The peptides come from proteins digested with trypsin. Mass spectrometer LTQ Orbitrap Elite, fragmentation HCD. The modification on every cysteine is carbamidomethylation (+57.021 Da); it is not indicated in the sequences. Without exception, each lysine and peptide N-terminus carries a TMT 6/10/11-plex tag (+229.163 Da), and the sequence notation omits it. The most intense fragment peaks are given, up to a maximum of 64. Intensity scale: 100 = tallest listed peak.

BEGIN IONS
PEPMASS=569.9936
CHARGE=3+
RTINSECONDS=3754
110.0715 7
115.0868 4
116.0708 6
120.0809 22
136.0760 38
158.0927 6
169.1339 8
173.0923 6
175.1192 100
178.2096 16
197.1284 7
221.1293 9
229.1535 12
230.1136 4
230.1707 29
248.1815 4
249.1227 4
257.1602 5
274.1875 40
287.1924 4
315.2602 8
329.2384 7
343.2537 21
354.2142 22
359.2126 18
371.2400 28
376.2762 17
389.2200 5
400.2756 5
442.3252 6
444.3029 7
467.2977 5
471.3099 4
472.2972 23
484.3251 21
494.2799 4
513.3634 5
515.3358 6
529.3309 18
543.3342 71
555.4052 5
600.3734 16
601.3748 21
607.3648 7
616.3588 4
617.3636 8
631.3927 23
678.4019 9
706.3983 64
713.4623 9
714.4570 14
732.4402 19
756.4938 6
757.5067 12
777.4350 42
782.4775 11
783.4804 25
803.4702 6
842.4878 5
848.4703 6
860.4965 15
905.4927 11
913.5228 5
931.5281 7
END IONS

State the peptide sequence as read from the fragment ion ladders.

For the precursor at m/z 569.9936 in charge state 3+, the neutral mass is 1706.959 Da.

Take water plus a proton (19.018) as the start and read the y series from the C-terminus:
y1 175.1192: +156.1014 = R
y2 274.1875: +99.0683 = V
y3 371.2400: +97.0525 = P
y4 484.3251: +113.0851 = L/I
y5 631.3927: +147.0676 = F
y6 732.4402: +101.0475 = T
y7 803.4702: +71.0300 = A
y8 860.4965: +57.0263 = G
y9 931.5281: +71.0316 = A
The gap from the last y ion to the whole peptide (MH+) is 776.44, which corresponds to an open gap

We read the b series from the N-terminus, starting from a proton (1.007):
b1 359.2126: +358.2053 = E with the terminal +229.16
b2 472.2972: +113.0846 = L/I
b3 543.3342: +71.0370 = A
b4 706.3983: +163.0641 = Y
b5 777.4350: +71.0367 = A
b6 848.4703: +71.0353 = A
b7 905.4927: +57.0224 = G

Assigned peptide EIAYAAGATFLPVR, theoretical mass 1706.956 Da. Telling L from I takes more than these masses.

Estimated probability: 0.99
Assigned peaks: 175.1192 is y1 +R, 274.1875 is y2 +V, 371.2400 is y3 +P, 484.3251 is y4 +L, 631.3927 is y5 +F, 732.4402 is y6 +T, 803.4702 is y7 +A, 860.4965 is y8 +G, 931.5281 is y9 +A, 389.2200 is y11+++ +YA, 359.2126 is b1 +E, 472.2972 is b2 +I, 543.3342 is b3 +A, 706.3983 is b4 +Y, 777.4350 is b5 +A, 848.4703 is b6 +A, 905.4927 is b7 +G, 158.0927 is y1-NH3, 257.1602 is y2-NH3, 354.2142 is y3-NH3, 467.2977 is y4-NH3, 842.4878 is y8-H2O, 913.5228 is y9-H2O, 444.3029 is a2, 515.3358 is a3, 678.4019 is a4, 169.1339 is int PV-CO, 173.0923 is int AT, 197.1284 is int PV, 221.1293 is int TF-CO, 230.1136 is int GAT, 249.1227 is int TF, 120.0809 is imm(F), 136.0760 is imm(Y), 230.1707 is cleaved tag